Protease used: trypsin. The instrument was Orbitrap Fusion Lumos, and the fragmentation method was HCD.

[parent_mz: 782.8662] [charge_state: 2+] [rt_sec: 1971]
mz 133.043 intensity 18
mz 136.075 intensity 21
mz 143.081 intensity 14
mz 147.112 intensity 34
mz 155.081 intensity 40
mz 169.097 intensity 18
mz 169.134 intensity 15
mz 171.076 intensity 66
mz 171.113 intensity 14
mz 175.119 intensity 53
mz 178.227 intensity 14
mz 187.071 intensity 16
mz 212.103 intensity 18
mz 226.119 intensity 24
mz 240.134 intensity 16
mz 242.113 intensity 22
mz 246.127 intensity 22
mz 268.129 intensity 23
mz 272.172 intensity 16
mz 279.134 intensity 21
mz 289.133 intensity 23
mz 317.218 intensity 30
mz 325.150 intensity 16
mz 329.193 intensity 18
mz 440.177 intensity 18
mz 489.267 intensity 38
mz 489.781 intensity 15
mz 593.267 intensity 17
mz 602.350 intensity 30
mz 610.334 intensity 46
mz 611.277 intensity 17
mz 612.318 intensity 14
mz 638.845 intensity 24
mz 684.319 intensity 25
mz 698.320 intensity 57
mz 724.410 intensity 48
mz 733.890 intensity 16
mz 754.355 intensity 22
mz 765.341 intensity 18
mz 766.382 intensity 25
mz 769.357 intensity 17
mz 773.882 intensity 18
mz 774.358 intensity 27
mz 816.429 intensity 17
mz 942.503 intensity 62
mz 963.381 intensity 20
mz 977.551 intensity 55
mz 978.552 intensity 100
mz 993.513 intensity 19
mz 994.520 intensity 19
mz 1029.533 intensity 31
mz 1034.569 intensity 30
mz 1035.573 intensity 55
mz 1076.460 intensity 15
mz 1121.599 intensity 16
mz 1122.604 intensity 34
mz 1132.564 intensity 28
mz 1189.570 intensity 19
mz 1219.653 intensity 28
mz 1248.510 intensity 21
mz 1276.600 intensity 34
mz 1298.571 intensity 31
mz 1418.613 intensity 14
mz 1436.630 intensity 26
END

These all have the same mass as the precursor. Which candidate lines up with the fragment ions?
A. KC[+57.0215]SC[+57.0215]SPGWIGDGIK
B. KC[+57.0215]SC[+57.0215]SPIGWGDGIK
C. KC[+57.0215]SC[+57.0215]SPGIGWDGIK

Chosen: A (KC[+57.0215]SC[+57.0215]SPGWIGDGIK).

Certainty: confident, 99%
Fragment ions: 133.04 imm(C(cam)), 147.11 y1, 242.11 internal-SPG, 289.13 b2, 317.22 y3, 489.27 y5, 602.35 y6, 774.36 parent-NH3++, 942.50 y9, 963.38 b8, 1029.53 y10, 1076.46 b9, 1189.57 y11, 1248.51 b11, 1276.60 y12, 1418.61 b13, 1436.63 y13